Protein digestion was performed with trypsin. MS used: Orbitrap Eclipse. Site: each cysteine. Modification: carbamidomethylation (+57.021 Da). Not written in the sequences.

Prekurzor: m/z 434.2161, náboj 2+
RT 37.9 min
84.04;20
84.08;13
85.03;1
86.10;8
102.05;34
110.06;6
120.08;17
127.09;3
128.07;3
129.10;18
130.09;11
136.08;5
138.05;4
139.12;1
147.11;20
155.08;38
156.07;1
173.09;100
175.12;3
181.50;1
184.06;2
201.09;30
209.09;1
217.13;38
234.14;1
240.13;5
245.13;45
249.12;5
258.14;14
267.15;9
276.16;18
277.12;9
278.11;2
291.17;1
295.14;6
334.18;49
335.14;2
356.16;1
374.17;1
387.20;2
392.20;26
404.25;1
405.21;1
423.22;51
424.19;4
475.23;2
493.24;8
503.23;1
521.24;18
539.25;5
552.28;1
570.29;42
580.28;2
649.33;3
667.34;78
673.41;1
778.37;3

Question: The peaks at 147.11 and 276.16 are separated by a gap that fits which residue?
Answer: Taking the difference yields 129.05, in agreement with glutamate (E), residue mass 129.04.

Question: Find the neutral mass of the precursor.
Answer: Result 866.418 Da; calc: (m/z − 1.00728) × 2.

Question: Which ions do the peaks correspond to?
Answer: 147.11 y1 +K, 276.16 y2 +E, 423.22 y3 +F, 570.29 y4 +F, 667.34 y5 +P, 334.18 y5++, 201.09 b2 +AE, 129.10 y1-H2O, 130.09 y1-NH3, 258.14 y2-H2O, 405.21 y3-H2O, 552.28 y4-H2O, 649.33 y5-H2O, 778.37 y6-H2O, 173.09 a2, 217.13 internal PF-CO, 245.13 internal PF, 249.12 internal FE-CO, 267.15 internal FF-CO, 277.12 internal FE, 295.14 internal FF, 392.20 internal PFF, 424.19 internal FFE, 521.24 internal EPFF, 84.04 immonium E-H2O, 84.08 immonium K-NH3, 102.05 immonium E, 120.08 immonium F

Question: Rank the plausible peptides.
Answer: AEPFFEK (very high, 99%)

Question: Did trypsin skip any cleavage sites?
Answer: The peptide contains none.

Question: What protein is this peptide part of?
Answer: Iron-sulfur cluster biosynthesis family protein (KIW84_035019, A0A9D4Y1R8, Pisum sativum), residues 149 to 155.

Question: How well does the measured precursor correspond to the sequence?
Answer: A theoretical m/z of 434.2160 puts the error at +0.3 ppm.

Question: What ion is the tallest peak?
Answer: The peak at m/z 173.09 is assigned to a2, which represents the first 2 residues (AE), charge 1+, minus CO.